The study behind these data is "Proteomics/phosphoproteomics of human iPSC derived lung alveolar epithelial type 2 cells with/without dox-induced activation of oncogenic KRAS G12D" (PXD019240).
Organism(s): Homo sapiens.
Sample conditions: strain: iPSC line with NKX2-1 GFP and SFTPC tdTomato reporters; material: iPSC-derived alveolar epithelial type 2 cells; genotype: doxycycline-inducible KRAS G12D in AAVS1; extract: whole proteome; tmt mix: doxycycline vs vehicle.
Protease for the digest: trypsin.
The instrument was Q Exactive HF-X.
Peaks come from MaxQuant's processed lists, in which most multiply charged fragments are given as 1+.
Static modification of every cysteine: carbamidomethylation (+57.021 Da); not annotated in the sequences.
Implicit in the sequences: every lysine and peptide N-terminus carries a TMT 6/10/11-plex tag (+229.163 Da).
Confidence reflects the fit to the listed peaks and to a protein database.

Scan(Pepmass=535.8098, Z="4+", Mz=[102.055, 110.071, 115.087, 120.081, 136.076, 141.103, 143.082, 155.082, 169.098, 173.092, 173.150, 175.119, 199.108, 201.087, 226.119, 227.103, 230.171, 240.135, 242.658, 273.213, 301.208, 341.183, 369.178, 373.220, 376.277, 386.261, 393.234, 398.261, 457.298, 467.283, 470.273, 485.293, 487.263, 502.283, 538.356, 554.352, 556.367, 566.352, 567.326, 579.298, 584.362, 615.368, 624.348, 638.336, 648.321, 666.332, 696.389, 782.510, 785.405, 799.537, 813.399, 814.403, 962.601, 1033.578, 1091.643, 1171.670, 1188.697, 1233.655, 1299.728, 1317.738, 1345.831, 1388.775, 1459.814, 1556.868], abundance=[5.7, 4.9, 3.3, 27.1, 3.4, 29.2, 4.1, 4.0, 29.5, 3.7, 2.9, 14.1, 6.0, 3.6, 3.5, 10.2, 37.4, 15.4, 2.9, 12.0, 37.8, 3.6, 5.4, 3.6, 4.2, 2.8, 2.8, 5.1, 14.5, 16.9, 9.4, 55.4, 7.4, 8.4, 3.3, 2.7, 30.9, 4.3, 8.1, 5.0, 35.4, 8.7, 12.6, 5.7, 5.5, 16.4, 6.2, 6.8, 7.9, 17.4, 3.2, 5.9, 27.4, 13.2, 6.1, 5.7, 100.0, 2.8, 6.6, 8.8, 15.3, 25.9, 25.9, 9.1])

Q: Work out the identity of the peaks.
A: 175.119 -> y1 +R, 799.537 -> y5, 962.601 -> y6 +Y, 1091.643 -> y7 +E, 1188.697 -> y8 +P, 1317.738 -> y9 +E, 1388.775 -> y10 +A, 1459.814 -> y11 +A, 1556.868 -> y12 +P, 301.208 -> b1 +A, 398.261 -> b2 +P, 485.293 -> b3 +S, 584.362 -> b4 +V, 782.510 -> y5-NH3, 1171.670 -> y8-NH3, 1299.728 -> y9-H2O, 467.283 -> b3-H2O, 566.352 -> b4-H2O, 273.213 -> a1, 457.298 -> a3, 556.367 -> a4, 115.087 -> int AA-CO, 141.103 -> int PA-CO, 143.082 -> int AA, 169.098 -> int PA, 173.092 -> int AE-CO, 199.108 -> int EP-CO, 201.087 -> int AE, 227.103 -> int EP, 240.135 -> int PAA, 369.178 -> int PAAE, 102.055 -> imm E, 136.076 -> imm Y, 230.171 -> whole tag

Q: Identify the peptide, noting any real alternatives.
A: APSVPAAEPEYPKGIR [99%]

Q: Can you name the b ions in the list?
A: b1, b2, b3 and b4.